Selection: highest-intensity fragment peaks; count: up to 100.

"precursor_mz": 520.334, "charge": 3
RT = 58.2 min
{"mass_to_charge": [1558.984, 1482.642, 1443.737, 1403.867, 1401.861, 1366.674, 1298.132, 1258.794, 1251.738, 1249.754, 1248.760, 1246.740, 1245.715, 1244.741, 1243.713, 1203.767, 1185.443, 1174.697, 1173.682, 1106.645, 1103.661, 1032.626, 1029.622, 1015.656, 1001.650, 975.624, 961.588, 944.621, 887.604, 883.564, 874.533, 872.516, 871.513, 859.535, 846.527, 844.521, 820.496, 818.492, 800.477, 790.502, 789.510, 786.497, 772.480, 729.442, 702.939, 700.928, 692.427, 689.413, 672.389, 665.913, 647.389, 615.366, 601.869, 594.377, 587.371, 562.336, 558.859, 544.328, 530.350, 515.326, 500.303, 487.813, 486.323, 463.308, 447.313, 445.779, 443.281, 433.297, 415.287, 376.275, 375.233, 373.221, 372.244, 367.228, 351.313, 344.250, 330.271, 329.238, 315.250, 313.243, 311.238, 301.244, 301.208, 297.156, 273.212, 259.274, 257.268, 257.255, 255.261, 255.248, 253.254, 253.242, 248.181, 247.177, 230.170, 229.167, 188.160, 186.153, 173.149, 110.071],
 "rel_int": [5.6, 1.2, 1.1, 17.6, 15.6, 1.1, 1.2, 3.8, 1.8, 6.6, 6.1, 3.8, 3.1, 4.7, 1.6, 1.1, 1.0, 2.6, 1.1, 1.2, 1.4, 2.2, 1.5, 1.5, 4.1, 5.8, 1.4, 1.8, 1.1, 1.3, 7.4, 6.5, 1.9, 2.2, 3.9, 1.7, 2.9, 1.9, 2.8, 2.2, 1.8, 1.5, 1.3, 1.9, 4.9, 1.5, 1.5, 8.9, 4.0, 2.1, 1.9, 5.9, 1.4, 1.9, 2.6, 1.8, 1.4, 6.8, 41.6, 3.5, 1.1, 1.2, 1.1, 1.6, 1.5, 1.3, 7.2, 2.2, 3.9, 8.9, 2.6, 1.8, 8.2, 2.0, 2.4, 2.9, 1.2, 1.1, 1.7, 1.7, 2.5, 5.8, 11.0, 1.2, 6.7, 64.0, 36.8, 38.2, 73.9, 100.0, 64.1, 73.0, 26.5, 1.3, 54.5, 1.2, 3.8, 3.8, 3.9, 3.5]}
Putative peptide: [+229.1629]-AAATAGK[+229.1629]PGK[+229.1629] - fairly confident, 90%
Modifications: a TMT 6/10/11-plex tag on the N-terminus, a TMT 6/10/11-plex tag on K7 and a TMT 6/10/11-plex tag on K10
Formula: C61[13C]12H126N15[15N]3O18
Calculated monoisotopic mass: 1557.9811 Da
Intensity explained: 22%
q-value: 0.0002
Protein match: Large ribosomal subunit protein uL14m (MGAL_10B001721, A0A8B6GAW6)
Protein positions: 25-34
Organism: Mytilus galloprovincialis
Precursor neutral mass: 1557.980 Da
Annotated peaks:
230.170 → cleaved tag
273.212 → a1
301.208 → b1
344.250 → a2
372.244 → b2
376.275 → y1
415.287 → a3
433.297 → y2
443.281 → b3
515.326 → b7++
530.350 → y3
544.328 → b4
558.859 → y7++
587.371 → a5
594.377 → y8++
615.366 → b5
672.389 → b6
887.604 → y4
944.621 → y5
1015.656 → y6
1258.794 → y9
1558.984 → precursor

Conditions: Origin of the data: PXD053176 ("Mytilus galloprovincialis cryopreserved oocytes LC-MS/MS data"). Sample source (organism): Mytilus galloprovincialis. The sample: material: oocytes; multiplexed conditions: seawater control, DMSO 1.5 M, ethylene glycol 1.5 M, each cryoprotectant with flash freezing or monitored slow freezing; fraction: 7. Digestion enzyme: trypsin. Instrument | LTQ Orbitrap Elite.